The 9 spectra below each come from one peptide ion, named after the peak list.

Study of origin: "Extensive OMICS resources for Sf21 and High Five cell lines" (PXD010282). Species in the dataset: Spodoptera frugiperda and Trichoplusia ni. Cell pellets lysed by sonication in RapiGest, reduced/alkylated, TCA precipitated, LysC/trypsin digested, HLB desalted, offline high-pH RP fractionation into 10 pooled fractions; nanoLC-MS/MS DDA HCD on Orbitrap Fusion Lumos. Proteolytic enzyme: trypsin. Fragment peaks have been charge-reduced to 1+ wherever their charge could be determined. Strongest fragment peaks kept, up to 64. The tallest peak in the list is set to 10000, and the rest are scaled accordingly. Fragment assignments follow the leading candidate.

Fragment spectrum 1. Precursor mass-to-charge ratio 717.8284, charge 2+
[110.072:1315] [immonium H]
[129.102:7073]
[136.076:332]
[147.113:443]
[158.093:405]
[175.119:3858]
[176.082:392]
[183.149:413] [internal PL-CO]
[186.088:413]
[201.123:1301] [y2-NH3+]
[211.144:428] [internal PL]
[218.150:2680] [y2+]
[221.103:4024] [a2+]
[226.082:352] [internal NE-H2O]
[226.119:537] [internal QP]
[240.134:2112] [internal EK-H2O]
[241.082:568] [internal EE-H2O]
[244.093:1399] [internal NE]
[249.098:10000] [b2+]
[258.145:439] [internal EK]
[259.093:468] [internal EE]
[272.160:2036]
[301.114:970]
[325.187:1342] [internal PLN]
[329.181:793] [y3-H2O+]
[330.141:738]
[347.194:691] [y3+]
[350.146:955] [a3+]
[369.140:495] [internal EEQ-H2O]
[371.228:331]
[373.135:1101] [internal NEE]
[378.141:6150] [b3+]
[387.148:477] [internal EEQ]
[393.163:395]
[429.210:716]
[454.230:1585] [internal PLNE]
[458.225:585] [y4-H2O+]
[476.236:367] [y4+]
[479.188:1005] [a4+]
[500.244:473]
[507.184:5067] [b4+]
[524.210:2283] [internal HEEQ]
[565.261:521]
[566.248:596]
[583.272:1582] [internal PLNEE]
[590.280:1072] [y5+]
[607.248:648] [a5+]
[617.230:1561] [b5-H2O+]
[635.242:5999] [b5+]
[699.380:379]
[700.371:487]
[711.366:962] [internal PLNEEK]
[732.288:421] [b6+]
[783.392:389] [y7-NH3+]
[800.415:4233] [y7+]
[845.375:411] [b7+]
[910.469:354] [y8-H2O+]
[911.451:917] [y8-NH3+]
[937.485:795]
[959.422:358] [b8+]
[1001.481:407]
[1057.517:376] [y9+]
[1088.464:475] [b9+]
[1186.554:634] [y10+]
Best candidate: [-17.0265]-QHEEQPLNEEKA (confidence 99%)
Calculated mass: 1433.6423 Da
Intensity explained: 76%
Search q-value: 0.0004
Stretches of unproven order: Q1-H2, K11-A12

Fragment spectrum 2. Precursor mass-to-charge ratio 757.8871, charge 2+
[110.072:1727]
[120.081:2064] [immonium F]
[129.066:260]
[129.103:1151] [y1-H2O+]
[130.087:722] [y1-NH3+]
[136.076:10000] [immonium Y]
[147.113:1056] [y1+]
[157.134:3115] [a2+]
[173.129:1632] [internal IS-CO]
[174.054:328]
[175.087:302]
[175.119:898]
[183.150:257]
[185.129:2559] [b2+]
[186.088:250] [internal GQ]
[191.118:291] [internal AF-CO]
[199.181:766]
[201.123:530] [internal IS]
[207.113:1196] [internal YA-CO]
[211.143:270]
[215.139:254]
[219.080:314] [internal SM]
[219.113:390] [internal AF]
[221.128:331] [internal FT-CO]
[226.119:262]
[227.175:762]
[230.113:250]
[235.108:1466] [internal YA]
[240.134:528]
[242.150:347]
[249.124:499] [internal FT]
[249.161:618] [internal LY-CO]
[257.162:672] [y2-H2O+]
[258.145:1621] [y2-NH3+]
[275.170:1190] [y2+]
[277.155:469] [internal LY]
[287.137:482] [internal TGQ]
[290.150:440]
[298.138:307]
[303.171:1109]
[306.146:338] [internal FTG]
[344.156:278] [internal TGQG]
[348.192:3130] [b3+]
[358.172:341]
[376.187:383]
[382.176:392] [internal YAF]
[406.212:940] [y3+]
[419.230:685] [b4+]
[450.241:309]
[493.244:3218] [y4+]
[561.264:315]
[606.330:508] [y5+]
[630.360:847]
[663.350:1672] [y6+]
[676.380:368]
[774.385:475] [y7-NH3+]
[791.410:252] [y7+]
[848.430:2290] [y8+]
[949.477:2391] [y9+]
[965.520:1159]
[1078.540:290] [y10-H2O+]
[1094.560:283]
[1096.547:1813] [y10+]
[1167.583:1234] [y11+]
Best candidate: ALYAFTGQGISMQK (confidence 99%)
Calculated mass: 1513.7599 Da
Intensity explained: 80%
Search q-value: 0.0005
Stretches of unproven order: A1-L2

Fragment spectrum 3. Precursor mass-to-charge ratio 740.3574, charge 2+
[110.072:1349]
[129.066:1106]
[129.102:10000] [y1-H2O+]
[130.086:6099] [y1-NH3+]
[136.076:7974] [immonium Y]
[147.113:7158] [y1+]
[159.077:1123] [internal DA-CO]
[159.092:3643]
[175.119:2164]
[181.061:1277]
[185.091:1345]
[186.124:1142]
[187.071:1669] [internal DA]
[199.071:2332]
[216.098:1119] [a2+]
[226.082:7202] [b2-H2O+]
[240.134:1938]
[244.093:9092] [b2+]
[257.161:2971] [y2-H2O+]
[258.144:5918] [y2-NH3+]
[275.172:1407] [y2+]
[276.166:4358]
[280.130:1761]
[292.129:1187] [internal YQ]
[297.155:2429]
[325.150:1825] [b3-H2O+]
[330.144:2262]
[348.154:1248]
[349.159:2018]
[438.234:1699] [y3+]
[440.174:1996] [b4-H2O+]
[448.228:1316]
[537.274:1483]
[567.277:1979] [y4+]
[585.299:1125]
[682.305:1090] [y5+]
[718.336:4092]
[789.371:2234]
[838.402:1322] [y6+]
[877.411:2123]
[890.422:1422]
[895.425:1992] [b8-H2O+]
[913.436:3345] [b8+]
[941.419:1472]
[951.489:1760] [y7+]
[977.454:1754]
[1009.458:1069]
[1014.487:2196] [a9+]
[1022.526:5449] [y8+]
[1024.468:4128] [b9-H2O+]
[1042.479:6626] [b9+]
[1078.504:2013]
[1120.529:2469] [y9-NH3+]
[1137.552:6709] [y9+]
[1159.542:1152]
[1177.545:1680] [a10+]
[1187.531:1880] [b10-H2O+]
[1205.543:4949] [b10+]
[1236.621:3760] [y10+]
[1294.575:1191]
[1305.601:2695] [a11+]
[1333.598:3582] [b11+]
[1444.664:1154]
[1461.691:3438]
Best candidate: ENVDALRDEYQK (confidence 99%)
Calculated mass: 1478.7001 Da
Intensity explained: 69%
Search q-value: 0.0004
Stretches of unproven order: E1-N2

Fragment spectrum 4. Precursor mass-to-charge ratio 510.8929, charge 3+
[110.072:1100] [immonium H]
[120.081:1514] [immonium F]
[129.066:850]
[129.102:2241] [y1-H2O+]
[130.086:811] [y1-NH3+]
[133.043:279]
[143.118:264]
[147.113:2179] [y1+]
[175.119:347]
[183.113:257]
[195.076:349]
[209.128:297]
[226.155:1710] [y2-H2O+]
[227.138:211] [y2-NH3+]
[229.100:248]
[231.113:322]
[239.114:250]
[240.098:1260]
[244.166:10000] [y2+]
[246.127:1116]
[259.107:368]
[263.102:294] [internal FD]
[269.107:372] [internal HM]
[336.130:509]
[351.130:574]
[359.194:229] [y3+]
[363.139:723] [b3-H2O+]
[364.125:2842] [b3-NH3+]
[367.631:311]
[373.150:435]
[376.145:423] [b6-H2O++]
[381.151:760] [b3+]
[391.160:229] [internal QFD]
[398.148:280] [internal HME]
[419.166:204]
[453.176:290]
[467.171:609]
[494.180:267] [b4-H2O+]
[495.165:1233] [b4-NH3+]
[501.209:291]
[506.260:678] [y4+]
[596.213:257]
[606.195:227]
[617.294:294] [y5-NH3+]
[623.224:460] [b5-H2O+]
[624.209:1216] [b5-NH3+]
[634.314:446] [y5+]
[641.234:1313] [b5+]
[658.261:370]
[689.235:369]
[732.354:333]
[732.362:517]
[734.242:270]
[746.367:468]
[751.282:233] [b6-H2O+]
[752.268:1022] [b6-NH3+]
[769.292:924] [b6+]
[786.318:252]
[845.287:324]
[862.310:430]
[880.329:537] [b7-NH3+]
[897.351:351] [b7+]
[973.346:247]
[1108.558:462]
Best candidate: QDHMEQQQFDPK (confidence 99%)
Calculated mass: 1529.6569 Da
Intensity explained: 71%
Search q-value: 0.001
Stretches of unproven order: Q1-H3, M4-E5

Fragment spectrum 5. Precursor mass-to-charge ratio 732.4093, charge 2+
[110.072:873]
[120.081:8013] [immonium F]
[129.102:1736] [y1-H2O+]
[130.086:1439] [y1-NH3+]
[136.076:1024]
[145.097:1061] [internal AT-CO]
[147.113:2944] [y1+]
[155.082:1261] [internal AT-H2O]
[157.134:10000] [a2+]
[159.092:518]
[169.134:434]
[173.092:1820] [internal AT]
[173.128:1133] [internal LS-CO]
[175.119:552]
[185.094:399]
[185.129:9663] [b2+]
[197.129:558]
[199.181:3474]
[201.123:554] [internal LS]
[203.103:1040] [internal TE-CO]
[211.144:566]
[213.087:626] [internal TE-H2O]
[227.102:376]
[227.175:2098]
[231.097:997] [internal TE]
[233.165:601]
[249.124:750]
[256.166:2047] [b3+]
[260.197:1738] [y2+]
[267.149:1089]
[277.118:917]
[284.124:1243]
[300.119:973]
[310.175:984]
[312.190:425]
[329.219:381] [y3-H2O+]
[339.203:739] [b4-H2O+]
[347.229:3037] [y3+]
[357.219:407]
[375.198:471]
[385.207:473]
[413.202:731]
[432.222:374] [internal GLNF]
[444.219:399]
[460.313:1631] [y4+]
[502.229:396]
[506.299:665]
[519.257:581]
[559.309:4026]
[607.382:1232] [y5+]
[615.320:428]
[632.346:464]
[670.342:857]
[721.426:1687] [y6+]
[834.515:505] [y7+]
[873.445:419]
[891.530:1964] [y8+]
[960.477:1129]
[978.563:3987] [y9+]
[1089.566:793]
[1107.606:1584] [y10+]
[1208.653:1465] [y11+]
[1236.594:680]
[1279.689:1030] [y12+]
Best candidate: ALATESGLNFLSIK (confidence 99%)
Calculated mass: 1462.8031 Da
Intensity explained: 68%
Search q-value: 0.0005
Stretches of unproven order: A1-L2

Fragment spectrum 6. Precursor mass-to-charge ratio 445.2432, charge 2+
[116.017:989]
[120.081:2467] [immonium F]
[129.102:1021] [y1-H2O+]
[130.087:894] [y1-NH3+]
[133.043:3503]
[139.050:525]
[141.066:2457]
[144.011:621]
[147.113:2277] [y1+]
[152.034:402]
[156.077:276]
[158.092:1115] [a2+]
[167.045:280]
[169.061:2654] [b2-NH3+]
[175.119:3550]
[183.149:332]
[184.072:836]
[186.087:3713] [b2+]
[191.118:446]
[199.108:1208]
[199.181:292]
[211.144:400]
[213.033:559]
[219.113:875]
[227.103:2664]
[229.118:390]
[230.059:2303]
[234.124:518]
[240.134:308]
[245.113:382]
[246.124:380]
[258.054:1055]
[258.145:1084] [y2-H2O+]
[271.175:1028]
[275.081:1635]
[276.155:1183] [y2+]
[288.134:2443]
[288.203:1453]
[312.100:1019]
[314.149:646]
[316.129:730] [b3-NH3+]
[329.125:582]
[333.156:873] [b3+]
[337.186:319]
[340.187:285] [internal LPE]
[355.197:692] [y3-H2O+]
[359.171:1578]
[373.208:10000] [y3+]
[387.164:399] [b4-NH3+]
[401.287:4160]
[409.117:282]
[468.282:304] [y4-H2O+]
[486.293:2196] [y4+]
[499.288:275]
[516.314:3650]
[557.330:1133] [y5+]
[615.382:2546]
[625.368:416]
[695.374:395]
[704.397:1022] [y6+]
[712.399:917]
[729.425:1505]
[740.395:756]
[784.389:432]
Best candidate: ANFALPEK (confidence 99%)
Calculated mass: 888.4705 Da
Intensity explained: 40%
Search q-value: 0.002
Stretches of unproven order: A1-N2

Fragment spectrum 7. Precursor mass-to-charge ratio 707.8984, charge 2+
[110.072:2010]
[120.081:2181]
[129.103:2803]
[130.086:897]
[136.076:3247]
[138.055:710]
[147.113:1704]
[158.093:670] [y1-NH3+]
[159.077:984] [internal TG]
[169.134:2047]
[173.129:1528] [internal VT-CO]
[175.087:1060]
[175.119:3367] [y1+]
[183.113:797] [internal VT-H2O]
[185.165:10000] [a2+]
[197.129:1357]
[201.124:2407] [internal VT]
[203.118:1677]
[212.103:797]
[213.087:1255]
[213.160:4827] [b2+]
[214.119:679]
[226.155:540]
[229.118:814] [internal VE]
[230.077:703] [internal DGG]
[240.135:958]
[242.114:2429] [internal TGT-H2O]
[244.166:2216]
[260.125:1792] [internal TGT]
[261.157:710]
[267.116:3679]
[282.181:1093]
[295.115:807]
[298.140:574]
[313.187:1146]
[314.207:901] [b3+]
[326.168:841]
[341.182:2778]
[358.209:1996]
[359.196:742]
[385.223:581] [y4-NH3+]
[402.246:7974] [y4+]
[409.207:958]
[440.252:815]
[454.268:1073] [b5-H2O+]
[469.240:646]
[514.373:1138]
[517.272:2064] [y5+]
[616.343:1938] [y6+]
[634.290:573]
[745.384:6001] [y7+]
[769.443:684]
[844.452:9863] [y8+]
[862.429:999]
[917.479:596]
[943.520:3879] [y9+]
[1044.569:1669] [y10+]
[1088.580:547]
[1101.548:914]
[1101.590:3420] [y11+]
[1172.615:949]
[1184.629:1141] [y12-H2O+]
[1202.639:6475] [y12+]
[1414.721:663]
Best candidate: LVTGTVVEVDGGLR (confidence 99%)
Calculated mass: 1413.7827 Da
Intensity explained: 61%
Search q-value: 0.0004
Stretches of unproven order: L1-V2, G11-L13

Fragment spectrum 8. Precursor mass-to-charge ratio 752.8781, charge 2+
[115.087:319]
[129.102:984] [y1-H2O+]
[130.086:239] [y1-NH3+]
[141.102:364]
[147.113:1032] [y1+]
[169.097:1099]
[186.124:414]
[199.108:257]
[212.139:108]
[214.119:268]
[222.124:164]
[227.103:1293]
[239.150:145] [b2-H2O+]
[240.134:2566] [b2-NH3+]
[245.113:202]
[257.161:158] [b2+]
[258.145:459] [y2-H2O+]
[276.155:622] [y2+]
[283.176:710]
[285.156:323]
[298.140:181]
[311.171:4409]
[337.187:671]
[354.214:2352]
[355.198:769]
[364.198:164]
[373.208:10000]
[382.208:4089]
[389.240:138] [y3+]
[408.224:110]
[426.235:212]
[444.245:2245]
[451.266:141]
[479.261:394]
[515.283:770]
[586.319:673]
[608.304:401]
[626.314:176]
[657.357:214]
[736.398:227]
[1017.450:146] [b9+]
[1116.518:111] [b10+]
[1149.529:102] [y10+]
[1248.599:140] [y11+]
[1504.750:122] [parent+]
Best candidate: KQVDTEDSNVIEK (confidence 90%)
Calculated mass: 1503.7417 Da
Intensity explained: 17%
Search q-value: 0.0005
Stretches of unproven order: K1-Q2, D4-N9

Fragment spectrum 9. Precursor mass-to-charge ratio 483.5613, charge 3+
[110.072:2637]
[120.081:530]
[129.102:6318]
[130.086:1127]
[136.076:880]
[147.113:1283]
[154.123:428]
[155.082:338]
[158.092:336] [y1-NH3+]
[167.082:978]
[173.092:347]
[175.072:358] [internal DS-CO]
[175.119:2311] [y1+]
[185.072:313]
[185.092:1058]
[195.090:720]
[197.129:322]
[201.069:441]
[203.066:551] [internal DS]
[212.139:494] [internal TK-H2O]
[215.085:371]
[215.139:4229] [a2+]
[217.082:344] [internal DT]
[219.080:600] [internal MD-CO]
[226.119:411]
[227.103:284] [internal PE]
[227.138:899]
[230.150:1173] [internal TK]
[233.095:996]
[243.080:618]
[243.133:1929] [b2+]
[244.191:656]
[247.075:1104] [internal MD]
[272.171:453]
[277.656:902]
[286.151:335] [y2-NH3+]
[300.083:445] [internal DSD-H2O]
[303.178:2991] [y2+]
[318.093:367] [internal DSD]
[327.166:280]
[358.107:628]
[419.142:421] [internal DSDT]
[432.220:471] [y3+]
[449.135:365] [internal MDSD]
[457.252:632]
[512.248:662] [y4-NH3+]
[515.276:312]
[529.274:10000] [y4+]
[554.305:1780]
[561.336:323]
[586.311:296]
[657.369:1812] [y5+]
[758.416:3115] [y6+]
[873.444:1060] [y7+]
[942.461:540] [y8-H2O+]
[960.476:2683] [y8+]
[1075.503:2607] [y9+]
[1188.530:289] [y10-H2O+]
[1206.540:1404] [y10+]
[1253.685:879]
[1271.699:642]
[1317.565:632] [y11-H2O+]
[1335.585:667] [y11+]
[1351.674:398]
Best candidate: IEMDSDTKPEQR (confidence 99%)
Calculated mass: 1447.6613 Da
Intensity explained: 60%
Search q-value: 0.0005
Stretches of unproven order: none